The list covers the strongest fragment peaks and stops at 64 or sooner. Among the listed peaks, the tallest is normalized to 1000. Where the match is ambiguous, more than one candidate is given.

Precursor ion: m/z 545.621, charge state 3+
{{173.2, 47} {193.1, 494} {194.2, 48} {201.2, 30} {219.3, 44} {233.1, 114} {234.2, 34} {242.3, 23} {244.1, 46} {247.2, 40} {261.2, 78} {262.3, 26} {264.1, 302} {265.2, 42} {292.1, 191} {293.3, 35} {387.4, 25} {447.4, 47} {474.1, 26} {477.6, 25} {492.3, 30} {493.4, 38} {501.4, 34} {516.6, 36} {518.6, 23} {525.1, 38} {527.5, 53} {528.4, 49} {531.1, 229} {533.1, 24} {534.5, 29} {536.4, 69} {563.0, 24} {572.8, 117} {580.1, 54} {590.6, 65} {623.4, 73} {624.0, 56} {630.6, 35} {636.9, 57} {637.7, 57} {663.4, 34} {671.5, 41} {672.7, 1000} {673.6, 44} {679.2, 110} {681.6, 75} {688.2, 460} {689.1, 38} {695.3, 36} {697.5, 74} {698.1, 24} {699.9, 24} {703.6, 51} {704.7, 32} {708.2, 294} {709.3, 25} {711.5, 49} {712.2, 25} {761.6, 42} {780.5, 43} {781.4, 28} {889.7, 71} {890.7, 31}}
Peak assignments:
244.1: y2
780.5: y6
572.8: y9++
672.7: y11++
708.2: y12++
292.1: b2
492.3: b4
193.1: a1
264.1: a2
ID: (cam)-YAAELHLVHWNPK [80%]; or anything else [20%]
Observed mass: 1633.841 Da

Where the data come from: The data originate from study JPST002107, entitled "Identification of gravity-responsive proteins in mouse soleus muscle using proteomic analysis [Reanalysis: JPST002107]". Organism of origin: Mus musculus. Sample details: strain: C57BL/6J; material: soleus muscle; treatment: spaceflight. Digestion enzyme: trypsin. Run on LTQ Orbitrap Elite. Fragment masses are of low resolution, good to about 0.5 m/z.